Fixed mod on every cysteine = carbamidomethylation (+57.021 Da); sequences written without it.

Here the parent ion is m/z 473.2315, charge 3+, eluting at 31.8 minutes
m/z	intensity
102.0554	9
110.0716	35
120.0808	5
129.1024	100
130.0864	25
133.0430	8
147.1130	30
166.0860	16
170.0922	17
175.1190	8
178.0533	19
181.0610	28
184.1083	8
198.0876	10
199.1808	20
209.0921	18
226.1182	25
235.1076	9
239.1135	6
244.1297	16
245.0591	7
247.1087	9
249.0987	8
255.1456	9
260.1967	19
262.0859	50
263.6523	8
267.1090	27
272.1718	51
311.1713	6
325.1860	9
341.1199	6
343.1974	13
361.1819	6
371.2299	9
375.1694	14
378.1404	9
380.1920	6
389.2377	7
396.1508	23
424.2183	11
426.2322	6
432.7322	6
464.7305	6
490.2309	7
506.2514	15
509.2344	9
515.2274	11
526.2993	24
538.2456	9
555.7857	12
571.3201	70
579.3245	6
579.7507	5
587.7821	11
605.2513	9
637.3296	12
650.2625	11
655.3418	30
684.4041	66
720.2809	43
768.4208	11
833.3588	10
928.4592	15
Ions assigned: y1 at 147.1130; y2 at 260.1967; y3 at 389.2377; y4 at 526.2993; y4^2+ at 263.6523; y5 at 655.3418; y6 at 768.4208; y7 at 928.4592; y7^2+ at 464.7305; y8^2+ at 538.2456; y9^2+ at 587.7821; b2 at 244.1297; b3 at 343.1974; b4 at 490.2309; b5 at 650.2625; b8^2+ at 515.2274; b9^2+ at 579.7507; y1-H2O at 129.1024; y1-NH3 at 130.0864; y3-H2O at 371.2299; y5-H2O at 637.3296; y8-CH4SO^2+ at 506.2514; y9-CH4SO^2+ at 555.7857; b2-H2O at 226.1182; b3-H2O at 325.1860; b4-CH4SO at 426.2322; internal EHE-H2O at 378.1404; internal IEH at 380.1920; internal EHE at 396.1508; internal IEHE at 509.2344; imm E at 102.0554; imm H at 110.0716; imm C(cam) at 133.0430
Top candidate: DKVM(ox)CIEHEIK (almost certain, 99%)
Calculated mass: 1416.6741 Da
Mass error: -1.0 ppm
Explained intensity: 49%
From protein: Signal transducer and activator of transcription 1-alpha/beta (STAT1, P42224)
Precursor neutral mass: 1416.673 Da
Stretches of unproven order: D1-K2

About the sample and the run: For digestion, trypsin was used. Mass spectrometer Q Exactive, fragmentation HCD.